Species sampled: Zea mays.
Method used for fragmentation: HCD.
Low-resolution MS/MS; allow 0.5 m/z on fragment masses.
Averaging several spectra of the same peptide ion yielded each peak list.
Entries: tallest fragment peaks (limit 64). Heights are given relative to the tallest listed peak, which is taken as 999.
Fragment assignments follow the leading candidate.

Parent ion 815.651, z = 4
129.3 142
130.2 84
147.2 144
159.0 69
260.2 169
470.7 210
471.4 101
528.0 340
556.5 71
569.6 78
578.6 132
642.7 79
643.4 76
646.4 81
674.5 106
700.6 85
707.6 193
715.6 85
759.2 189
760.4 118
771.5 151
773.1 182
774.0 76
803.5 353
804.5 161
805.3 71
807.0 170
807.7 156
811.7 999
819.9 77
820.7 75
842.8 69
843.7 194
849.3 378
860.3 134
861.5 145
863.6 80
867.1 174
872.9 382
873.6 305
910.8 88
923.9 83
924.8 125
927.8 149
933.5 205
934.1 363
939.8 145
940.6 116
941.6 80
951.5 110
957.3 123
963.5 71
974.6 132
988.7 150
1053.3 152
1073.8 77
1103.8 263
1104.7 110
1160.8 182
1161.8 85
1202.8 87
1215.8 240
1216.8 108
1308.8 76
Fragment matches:
147.2,y1
260.2,y2
715.6,y7
759.2,y14²⁺
860.3,y16²⁺
923.9,y17²⁺
988.7,y18²⁺
1053.3,y19²⁺
1103.8,y20²⁺
1160.8,y21²⁺
819.9,y22³⁺
674.5,b5
803.5,b6
470.7,b7²⁺
528.0,b8²⁺
578.6,b9²⁺
642.7,b10²⁺
707.6,b11²⁺
771.5,b12²⁺
1215.8,b20²⁺
849.3,b21³⁺
1308.8,b22²⁺
910.8,b23³⁺
939.8,b24³⁺
963.5,b25³⁺
863.6,b14-H2O²⁺
646.4,a5
872.9,b14²⁺ or b22³⁺
804.5,b6 iso1
Putative peptide: RQEFLEHNTEEQSDSNRSEIDAISAILK - confident, 99%
Modified residues: none
Molecular formula: C136H219N41O52
Monoisotopic mass: 3258.5753 Da
Explained intensity: 48%
Stretches of unproven order: R1-L5, S13-D14, S15-I20